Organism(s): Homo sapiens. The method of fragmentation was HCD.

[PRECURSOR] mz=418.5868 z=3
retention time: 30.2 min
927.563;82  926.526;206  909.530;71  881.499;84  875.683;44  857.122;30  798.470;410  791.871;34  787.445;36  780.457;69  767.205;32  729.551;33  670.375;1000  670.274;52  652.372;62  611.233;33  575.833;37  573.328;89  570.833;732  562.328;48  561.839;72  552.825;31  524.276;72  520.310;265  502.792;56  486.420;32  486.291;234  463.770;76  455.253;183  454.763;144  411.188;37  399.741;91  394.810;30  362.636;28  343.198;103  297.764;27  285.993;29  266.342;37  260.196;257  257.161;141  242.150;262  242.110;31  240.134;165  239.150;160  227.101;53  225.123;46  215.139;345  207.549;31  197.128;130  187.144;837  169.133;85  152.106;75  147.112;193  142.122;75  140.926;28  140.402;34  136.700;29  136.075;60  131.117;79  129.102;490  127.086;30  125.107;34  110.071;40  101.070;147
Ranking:
1) LTLQKPSPELK (prob. 0.99)
Calculated mass: 1252.7391 Da; Mass error: -0.4 ppm; Intensity explained: 76%; Bonds covered: 9 of 10; Organism: Homo sapiens; Precursor neutral mass: 1252.739 Da; Order not fixed by the main ion series: P8-E9
Annotation:
- y1, 147.11
- y2, 260.20
- y4, 486.29
- y5, 573.33
- y6, 670.38
- y7, 798.47
- y7++, 399.74
- y8, 926.53
- y8++, 463.77
- y9++, 520.31
- y10++, 570.83
- b2, 215.14
- y1-H2O, 129.10
- y6-H2O, 652.37
- y7-H2O, 780.46
- y8-H2O++, 454.76
- y8-NH3++, 455.25
- b2-H2O, 197.13
- a2, 187.14
- internal-PE, 227.10
- internal-LQ, 242.15
- internal-QK, 257.16
- internal-TLQ, 343.20
- internal-PSPE, 411.19
- Imm-Q, 101.07